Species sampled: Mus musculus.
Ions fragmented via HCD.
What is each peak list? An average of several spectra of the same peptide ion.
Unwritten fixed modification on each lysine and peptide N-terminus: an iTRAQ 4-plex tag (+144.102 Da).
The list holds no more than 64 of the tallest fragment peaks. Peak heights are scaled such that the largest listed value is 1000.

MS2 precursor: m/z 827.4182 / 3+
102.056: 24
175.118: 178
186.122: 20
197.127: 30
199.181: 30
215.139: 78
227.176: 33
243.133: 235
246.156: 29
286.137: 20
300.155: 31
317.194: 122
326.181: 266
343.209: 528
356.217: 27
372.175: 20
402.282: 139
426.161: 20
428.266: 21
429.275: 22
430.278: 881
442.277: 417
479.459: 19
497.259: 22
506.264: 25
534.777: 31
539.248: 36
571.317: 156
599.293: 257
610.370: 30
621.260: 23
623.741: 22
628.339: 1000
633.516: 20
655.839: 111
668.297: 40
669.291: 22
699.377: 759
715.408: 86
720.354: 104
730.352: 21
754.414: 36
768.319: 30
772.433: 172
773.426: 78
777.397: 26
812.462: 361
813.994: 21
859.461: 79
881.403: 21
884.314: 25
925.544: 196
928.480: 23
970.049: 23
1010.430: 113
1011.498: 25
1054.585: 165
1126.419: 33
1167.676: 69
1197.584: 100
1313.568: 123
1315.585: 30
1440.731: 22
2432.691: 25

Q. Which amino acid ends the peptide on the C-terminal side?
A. R, that is, arginine.

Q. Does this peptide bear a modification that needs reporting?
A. Yes. Present: phosphorylation on S9.

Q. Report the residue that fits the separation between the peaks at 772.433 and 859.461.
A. A residue mass of 87.032, that of serine (S), matches the observed gap of 87.028.

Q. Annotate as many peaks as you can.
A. 628.339 [y6] | 430.278 [b3] | 699.377 [y7] | 343.209 [y3] | 442.277 [y4] | 812.462 [y8] | 326.181 [y3-NH3] | 243.133 [int. EL] | 925.544 [y9] | 175.118 [y1] | 772.433 [b7] | 1054.585 [y10] | 571.317 [y5] | 402.282 [a3] | 1313.568 [b12] | 317.194 [b2] | 715.408 [b6] | 859.461 [b8] | 215.139 [int. EL-CO] | 773.426 [b7 M+1] | 1167.676 [y11] | 754.414 [b7-H2O] | 227.176 [int. LL] | 300.155 [int. GEL] | 199.181 [int. LL-CO] | 197.127 [int. VP] | 610.370 [b5-H2O] | 246.156 [b1] | 356.217 [int. LEL] | 102.056 [immonium E] | 928.480 [b9-H3PO4] | 372.175 [int. ELE] | 286.137 [int. PTS]

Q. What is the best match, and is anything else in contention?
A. TALPTSGSS[Phospho]TGELELLAGEVPAR
Certainty: very likely, 90%
Runners-up: TALPTSGSST[Phospho]GELELLAGEVPAR (long shot, 5%)

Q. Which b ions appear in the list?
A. b1, b2, b3, b6, b7, b8 and b12.

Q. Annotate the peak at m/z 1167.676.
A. The peak at m/z 1167.676 is the ion y11, which here means the last 11 residues (LELLAGEVPAR), charge 1+.

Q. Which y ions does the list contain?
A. y1, y3, y4, y5, y6, y7, y8, y9, y10 and y11.

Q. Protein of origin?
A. Epsin-1 (Epn1, Q80VP1), residues 411 to 433.